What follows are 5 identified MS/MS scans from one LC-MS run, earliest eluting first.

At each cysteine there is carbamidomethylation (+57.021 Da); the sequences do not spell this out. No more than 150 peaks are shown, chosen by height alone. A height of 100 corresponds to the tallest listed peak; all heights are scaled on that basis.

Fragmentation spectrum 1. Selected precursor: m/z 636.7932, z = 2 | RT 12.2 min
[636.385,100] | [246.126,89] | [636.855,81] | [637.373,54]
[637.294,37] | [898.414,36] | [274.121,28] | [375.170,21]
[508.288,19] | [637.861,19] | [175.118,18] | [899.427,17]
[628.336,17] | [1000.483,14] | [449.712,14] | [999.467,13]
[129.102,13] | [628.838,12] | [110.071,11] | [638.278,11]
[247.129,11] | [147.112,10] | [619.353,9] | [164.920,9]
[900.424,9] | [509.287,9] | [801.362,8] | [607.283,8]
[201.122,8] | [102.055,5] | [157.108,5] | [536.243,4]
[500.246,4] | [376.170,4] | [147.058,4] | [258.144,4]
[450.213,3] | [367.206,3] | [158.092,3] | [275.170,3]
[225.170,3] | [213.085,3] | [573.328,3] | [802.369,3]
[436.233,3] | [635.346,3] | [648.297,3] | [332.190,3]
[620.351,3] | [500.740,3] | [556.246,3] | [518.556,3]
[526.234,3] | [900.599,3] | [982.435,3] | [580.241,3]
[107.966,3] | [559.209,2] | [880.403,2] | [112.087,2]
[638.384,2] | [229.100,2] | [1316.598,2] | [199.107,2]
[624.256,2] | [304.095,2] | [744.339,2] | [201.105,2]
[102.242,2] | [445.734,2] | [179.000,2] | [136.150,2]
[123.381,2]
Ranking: {"(carb)-MVTPGHACTQK": 0.99}
Modified residues: carbamylation on the N-terminus
Molecular formula: C51H85N17O17S2
Protein match: Fructose-bisphosphate aldolase A (ALDOA, P04075)
Order not fixed by the main ion series: M1-V2, C8-T9
Assignments: 110.071 is imm. H, 129.102 is y1-H2O, 147.058 is a1, 147.112 is y1, 199.107 is int(TP), 201.122 is int(VT), 246.126 is a2, 247.129 is a2 M+1, 258.144 is y2-NH3, 274.121 is b2, 275.170 is y2, 375.170 is b3, 376.170 is b3 M+1, 449.712 is y8^2, 450.213 is y8^2 M+1, 536.243 is y4, 607.283 is y5, 624.256 is int(PGHACT), 648.297 is b6-H2O, 744.339 is y6, 801.362 is y7, 802.369 is y7 M+1, 880.403 is y8-H2O, 898.414 is y8, 982.435 is y9-NH3, 999.467 is y9

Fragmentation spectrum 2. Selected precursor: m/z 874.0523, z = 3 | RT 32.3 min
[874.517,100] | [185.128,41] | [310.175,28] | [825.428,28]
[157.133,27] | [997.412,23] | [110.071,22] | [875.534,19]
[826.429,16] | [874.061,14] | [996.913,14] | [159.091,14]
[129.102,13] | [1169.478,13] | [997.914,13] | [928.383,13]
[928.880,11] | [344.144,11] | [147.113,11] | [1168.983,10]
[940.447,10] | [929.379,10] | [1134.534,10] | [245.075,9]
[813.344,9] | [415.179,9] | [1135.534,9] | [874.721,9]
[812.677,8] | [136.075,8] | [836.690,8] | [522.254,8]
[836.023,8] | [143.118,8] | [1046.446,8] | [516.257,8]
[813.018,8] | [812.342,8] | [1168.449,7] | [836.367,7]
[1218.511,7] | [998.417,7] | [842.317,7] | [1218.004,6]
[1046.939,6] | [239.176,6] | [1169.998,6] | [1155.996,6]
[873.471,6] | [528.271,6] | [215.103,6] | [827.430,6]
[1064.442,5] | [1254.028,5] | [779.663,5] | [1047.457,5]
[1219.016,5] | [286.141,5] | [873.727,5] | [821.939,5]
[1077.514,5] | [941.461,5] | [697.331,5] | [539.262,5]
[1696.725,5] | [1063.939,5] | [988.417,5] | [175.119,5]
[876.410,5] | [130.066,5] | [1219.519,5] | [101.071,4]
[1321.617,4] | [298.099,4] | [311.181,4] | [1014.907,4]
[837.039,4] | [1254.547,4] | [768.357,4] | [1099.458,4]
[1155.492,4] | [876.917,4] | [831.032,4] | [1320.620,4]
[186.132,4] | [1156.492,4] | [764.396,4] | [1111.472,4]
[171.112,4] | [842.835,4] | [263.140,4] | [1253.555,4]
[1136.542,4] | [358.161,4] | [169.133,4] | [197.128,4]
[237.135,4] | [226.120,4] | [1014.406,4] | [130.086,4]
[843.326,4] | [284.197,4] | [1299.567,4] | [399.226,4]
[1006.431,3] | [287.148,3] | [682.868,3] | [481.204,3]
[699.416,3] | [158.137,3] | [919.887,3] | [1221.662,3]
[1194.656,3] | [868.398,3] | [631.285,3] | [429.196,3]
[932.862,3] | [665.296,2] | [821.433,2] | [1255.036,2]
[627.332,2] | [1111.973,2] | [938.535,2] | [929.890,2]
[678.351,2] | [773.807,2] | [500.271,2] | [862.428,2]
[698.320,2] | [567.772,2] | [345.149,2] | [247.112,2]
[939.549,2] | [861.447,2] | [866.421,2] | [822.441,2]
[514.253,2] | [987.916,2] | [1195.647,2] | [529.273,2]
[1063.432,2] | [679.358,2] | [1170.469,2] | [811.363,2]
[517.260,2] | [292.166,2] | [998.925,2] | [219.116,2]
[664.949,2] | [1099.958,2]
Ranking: {"IAVDEVHCCSQWGHDFRPDYK picked at isotope +1": 0.90}
Modified residues: only the fixed ones
Molecular formula: C114H163N33O35S2
Protein match: ATP-dependent DNA helicase Q1 (RECQL, P46063)
Order not fixed by the main ion series: S10-Q11, P18-D19
Assignments: 101.071 is imm. Q, 110.071 is imm. H, 129.102 is y1-H2O, 130.086 is y1-NH3, 136.075 is imm. Y, 143.118 is int(AV-CO), 147.113 is y1, 157.133 is a2, 158.137 is a2 M+1, 159.091 is imm. W, 171.112 is int(AV), 185.128 is b2, 186.132 is b2 M+1, 215.103 is int(VD), 237.135 is int(VH), 245.075 is int(DE), 284.197 is b3, 286.141 is int(AVD), 292.166 is y2-H2O, 298.099 is int(HC), 310.175 is y2, 311.181 is y2 M+1, 344.144 is int(VDE), 345.149 is int(VDE) M+1, 399.226 is b4, 481.204 is int(DEVH), 500.271 is a5, 516.257 is int(DFRP), 517.260 is int(DFRP) M+1, 522.254 is y4, 528.271 is b5, 529.273 is b5 M+1, 539.262 is y8^2, 567.772 is y9^2, 627.332 is b6, 678.351 is y5, 679.358 is y5 M+1, 764.396 is b7, 768.357 is y12^2, 825.428 is y6, 826.429 is y6 M+1, 827.430 is y6 M+2, 836.023 is y20^3, 873.727 is parent^3, 874.061 is parent^3 M+1, 919.887 is y14-NH3^2, 928.383 is y14^2, 928.880 is y14^2 M+1, 929.379 is y14^2 M+2, 940.447 is y7, 987.916 is y15-H2O^2, 988.417 is y15-NH3^2, 996.913 is y15^2, 997.412 is y15^2 M+1, 997.914 is y15^2 M+2, 998.417 is y15^2 M+3, 1046.446 is y16^2, 1046.939 is y16^2 M+1, 1077.514 is y8, 1134.534 is y9, 1135.534 is y9 M+1, 1136.542 is y9 M+2, 1155.492 is b19^2, 1155.996 is b19^2 M+1, 1156.492 is b19^2 M+2, 1218.004 is y19^2, 1218.511 is y19^2 M+1, 1219.016 is y19^2 M+2, 1219.519 is y19^2 M+3, 1253.555 is y20^2, 1299.567 is b11, 1320.620 is y10, 1321.617 is y10 M+1

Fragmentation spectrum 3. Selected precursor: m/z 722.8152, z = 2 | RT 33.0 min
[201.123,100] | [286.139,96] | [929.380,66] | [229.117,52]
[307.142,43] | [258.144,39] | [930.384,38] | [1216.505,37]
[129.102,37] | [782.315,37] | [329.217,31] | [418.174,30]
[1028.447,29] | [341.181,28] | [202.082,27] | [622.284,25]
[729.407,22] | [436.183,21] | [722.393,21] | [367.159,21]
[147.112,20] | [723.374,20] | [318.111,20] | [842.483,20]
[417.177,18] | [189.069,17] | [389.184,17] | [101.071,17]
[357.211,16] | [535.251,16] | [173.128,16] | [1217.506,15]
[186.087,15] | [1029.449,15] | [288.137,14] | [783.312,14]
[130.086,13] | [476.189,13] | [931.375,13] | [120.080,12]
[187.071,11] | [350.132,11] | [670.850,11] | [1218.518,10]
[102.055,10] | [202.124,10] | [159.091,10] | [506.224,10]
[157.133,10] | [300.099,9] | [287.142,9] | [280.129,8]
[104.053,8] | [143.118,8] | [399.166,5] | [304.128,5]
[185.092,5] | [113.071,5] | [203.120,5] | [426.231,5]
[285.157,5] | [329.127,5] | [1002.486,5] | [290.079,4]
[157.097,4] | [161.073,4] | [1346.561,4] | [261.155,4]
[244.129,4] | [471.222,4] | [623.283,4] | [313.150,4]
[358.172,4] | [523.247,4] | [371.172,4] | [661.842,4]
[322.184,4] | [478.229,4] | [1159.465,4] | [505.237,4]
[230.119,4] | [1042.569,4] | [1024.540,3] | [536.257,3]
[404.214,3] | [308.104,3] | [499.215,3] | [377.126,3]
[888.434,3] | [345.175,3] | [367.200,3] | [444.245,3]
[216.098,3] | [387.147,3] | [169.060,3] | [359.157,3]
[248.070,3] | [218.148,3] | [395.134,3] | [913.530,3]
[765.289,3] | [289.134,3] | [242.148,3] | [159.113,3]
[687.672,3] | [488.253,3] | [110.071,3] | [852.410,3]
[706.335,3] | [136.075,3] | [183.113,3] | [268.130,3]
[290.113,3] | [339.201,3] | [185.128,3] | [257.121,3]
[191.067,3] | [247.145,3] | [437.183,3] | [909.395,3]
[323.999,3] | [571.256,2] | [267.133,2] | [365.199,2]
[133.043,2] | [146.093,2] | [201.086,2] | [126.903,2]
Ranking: {"VEGMVFCSVECK": 0.99}
Modified residues: only the fixed ones
Molecular formula: C60H97N15O20S3
Protein match: Testin (TES, Q9UGI8)
Order not fixed by the main ion series: V1-E2
Assignments: 102.055 is imm. E, 104.053 is imm. M, 120.080 is imm. F, 129.102 is y1-H2O, 130.086 is y1-NH3, 133.043 is imm. C(cam), 147.112 is y1, 161.073 is int(GM-CO), 169.060 is int(EG-H2O), 187.071 is int(EG), 189.069 is int(GM), 201.123 is a2, 202.124 is a2 M+1, 229.117 is b2, 230.119 is b2 M+1, 248.070 is int(CS), 258.144 is a3, 268.130 is b3-H2O, 286.139 is b3, 287.142 is b3 M+1, 288.137 is int(GMV), 290.079 is int(EC), 290.113 is y2-NH3, 300.099 is int(EGM-H2O), 307.142 is y2, 308.104 is int(FC), 318.111 is int(EGM), 377.126 is int(FCS-H2O), 389.184 is a4, 395.134 is int(FCS), 399.166 is b4-H2O, 417.177 is b4, 418.174 is y3-H2O, 436.183 is y3, 437.183 is y3 M+1, 535.251 is y4, 536.257 is y4 M+1, 622.284 is y5, 623.283 is y5 M+1, 765.289 is y6-NH3, 782.315 is y6, 783.312 is y6 M+1, 929.380 is y7, 930.384 is y7 M+1, 1028.447 is y8, 1029.449 is y8 M+1, 1216.505 is y10, 1217.506 is y10 M+1, 1218.518 is y10 M+2

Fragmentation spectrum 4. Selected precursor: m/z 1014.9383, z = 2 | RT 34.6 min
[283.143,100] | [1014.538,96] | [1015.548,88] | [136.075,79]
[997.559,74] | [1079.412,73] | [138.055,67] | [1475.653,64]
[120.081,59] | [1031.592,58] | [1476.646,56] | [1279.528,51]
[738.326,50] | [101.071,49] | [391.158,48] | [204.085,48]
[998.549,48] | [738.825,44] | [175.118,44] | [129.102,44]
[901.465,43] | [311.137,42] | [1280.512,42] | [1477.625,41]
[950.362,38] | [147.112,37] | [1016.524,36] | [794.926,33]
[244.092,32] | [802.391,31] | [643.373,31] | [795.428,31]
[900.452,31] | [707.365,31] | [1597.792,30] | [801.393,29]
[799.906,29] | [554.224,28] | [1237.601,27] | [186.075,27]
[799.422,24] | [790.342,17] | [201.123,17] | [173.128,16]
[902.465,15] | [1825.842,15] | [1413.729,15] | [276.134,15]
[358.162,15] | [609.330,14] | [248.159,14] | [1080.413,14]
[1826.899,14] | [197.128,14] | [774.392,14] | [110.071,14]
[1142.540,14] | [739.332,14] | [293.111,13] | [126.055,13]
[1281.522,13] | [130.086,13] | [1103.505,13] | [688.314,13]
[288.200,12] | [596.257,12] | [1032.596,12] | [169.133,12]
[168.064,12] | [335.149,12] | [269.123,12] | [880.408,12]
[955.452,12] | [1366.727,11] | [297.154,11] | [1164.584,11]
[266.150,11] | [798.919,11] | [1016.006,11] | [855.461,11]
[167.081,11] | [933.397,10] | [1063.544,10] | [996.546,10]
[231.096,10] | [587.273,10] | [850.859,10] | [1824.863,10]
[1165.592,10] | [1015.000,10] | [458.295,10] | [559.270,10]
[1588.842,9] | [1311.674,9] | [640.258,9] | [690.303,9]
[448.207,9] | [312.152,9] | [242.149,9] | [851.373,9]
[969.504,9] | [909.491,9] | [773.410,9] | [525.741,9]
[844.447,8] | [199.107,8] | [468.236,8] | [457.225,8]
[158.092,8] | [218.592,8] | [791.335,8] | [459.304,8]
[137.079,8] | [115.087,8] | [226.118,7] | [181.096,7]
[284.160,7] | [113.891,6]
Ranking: {"YFQDPVSIECGHNFCR": 0.99}
Modified residues: only the fixed ones
Molecular formula: C88H125N25O27S2
Protein match: E3 ubiquitin-protein ligase TRIM4 (TRIM4, Q9C037)
Order not fixed by the main ion series: Q3-D4, P5-V6, S7-I8, G11-H12, N13-F14
Assignments: 101.071 is imm. Q, 110.071 is imm. H, 120.081 is imm. F, 136.075 is imm. Y, 137.079 is imm. Y M+1, 158.092 is y1-NH3, 175.118 is y1, 266.150 is int(PVS-H2O), 283.143 is a2, 284.160 is int(PVS), 311.137 is b2, 312.152 is int(DPV), 335.149 is y2, 391.158 is int(FQD), 554.224 is b4, 596.257 is y4, 640.258 is y10^2, 738.326 is y12^2, 738.825 is y12^2 M+1, 739.332 is y12^2 M+2, 790.342 is y6, 850.859 is y14-H2O^2, 933.397 is y15^2, 950.362 is y7, 1079.412 is y8, 1080.413 is y8 M+1, 1279.528 is y10, 1475.653 is y12, 1476.646 is y12 M+1

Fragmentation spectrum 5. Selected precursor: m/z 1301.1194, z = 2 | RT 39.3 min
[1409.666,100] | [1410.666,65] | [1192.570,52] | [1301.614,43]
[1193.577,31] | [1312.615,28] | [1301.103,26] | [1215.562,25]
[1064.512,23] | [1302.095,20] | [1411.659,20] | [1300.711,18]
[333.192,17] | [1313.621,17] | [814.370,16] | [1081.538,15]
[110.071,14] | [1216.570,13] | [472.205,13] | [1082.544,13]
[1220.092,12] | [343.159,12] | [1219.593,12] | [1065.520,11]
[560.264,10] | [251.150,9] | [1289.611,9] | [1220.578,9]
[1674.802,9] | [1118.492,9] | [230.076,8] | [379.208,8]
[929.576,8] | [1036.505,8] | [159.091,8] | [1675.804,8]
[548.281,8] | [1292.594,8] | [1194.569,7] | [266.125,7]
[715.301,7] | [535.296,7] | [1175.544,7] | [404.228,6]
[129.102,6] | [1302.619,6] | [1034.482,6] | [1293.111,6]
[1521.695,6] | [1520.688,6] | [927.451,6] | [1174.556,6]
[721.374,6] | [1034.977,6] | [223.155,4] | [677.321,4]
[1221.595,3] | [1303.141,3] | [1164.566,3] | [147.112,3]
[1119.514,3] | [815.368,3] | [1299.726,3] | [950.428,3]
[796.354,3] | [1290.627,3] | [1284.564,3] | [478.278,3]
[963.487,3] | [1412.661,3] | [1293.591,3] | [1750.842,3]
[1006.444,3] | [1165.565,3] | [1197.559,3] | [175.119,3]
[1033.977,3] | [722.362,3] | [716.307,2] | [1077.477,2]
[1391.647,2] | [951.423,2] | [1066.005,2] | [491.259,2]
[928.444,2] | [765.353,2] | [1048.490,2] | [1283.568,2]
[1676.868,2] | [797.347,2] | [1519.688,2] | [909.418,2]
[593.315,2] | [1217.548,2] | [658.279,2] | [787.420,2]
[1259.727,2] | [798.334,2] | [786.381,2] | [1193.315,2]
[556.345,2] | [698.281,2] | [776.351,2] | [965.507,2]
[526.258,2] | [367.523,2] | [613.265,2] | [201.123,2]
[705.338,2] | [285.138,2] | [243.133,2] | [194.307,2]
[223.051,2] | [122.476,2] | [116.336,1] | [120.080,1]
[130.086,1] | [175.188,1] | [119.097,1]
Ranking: {"NDIEWGVLHQPPPPAGSEEGSAWK": 0.99}
Modified residues: none
Molecular formula: C117H169N31O37
Protein match: Mid1-interacting protein 1 (MID1IP1, Q9NPA3)
Order not fixed by the main ion series: N1-D2, P13-A15, G16-E18
Assignments: 110.071 is imm. H, 129.102 is y1-H2O, 130.086 is y1-NH3, 147.112 is y1, 159.091 is imm. W, 223.155 is int(LH-CO), 230.076 is b2, 243.133 is int(IE), 251.150 is int(LH), 266.125 is int(HQ), 333.192 is y2, 343.159 is b3, 379.208 is int(LHQ), 404.228 is y3, 472.205 is b4, 478.278 is int(VLHQ), 491.259 is y4, 548.281 is y5, 658.279 is b5, 677.321 is y6, 698.281 is b6-NH3, 705.338 is y14^2, 715.301 is b6, 716.307 is b6 M+1, 796.354 is b7-H2O, 797.347 is b7-NH3, 814.370 is b7, 815.368 is b7 M+1, 927.451 is b8, 950.428 is y9, 951.423 is y9 M+1, 963.487 is y19-H2O^2, 1064.512 is b9, 1065.520 is b9 M+1, 1174.556 is b10-H2O, 1175.544 is b10-NH3, 1192.570 is b10, 1193.577 is b10 M+1, 1197.559 is y12-H2O, 1215.562 is y12, 1216.570 is y12 M+1, 1289.611 is b11, 1292.594 is parent-NH3^2, 1312.615 is y13, 1313.621 is y13 M+1, 1391.647 is y14-H2O, 1409.666 is y14, 1410.666 is y14 M+1, 1411.659 is y14 M+2, 1412.661 is y14 M+3, 1520.688 is y15-NH3, 1521.695 is y15-NH3 M+1

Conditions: Biological source: Homo sapiens. Experimental condition: run type: fraction series; strain: HCCLM3; material: cells; health: hepatocellular carcinoma; method: Q Exactive, data-dependent LC-MS/MS. Fragmentation | HCD.